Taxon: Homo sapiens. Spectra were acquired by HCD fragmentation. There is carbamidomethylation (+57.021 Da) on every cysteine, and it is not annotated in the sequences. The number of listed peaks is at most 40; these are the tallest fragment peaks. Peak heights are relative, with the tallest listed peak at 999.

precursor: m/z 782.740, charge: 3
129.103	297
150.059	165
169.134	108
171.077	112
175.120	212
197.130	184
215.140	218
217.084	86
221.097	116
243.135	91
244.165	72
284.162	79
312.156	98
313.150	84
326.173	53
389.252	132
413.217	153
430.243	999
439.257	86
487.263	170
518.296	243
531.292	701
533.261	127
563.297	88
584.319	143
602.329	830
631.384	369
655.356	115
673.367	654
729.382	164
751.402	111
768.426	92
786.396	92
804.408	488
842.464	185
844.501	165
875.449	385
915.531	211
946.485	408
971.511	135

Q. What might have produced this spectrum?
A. KTDTSPVLETAGTVAAMAATPSAR - very strong

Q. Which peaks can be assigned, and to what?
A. 169.134 is int PV-28, 175.120 is y(1), 197.130 is int PV, 215.140 is int LE-28, 217.084 is int TD, 243.135 is int LE, 284.162 is int SPV, 413.217 is y(4)-17, 430.243 is y(4), 439.257 is int PVLE, 531.292 is y(5), 533.261 is b(5), 563.297 is b(11)-18^2+, 584.319 is y(6)-18, 602.329 is y(6), 655.356 is y(7)-18, 673.367 is y(7), 729.382 is b(7), 786.396 is y(8)-18, 804.408 is y(8), 842.464 is b(8), 875.449 is y(9), 946.485 is y(10), 971.511 is b(9)

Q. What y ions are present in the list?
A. y1, y4, y5, y6, y7, y8, y9 and y10.

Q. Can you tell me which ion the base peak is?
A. Peak m/z 430.243 -> y(4): the last 4 residues (PSAR), charge 1+.

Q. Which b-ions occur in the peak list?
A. b5, b7, b8 and b9.

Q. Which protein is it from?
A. Pseudouridylate synthase TRUB1 (TRUB1, Q8WWH5), residues 15 to 38.